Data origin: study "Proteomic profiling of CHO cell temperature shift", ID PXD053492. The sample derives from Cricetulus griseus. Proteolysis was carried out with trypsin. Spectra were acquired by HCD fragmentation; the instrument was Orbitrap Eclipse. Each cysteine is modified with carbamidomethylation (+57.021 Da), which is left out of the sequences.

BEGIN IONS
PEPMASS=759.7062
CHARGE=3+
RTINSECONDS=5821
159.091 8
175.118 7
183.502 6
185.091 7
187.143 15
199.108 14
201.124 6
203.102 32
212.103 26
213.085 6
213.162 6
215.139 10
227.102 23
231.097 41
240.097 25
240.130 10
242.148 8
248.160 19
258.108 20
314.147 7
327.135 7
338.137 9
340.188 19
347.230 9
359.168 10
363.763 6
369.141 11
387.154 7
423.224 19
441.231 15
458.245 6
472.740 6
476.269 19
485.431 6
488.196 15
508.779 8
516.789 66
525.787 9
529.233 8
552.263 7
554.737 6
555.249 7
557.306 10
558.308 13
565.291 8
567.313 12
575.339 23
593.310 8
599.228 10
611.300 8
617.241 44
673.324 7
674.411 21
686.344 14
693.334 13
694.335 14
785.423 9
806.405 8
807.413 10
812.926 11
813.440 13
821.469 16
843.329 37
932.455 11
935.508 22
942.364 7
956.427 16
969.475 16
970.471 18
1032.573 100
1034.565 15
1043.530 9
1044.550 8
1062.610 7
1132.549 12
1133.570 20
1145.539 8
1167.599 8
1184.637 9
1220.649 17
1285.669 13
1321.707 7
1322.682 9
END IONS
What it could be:
1. TEEQEPELTSTPNFVVEVTK (high, 99%)
Mods: none | Calculated monoisotopic mass: 2276.1060 Da | Error: -4.0 ppm | Matched intensity: 62% | Backbone bonds with an ion: 15 of 19 | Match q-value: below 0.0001 | Measured neutral mass: 2276.097 Da | Order taken from the database: T1-E2, E3-Q4, P6-E7, T19-K20
Ions assigned:
248.160,y2
347.230,y3
476.269,y4
575.339,y5
674.411,y6
821.469,y7
935.508,y8
1032.573,y9
516.789,y9^2
567.313,y10^2
1220.649,y11
1321.707,y12
231.097,b2
488.196,b4
617.241,b5
843.329,b7
956.427,b8
558.308,y5-NH3
213.085,b2-H2O
599.228,b5-H2O
203.102,a2
187.143,int(LT-CO)
199.108,int(TP)
201.124,int(VT)
212.103,int(PN)
215.139,int(LT)
227.102,int(EP)
240.097,int(EQ-H2O)
258.108,int(EQ)
340.188,int(PEL)
359.168,int(PNF)
441.231,int(PELT)
557.306,int(PNFVV)
686.344,int(PNFVVE)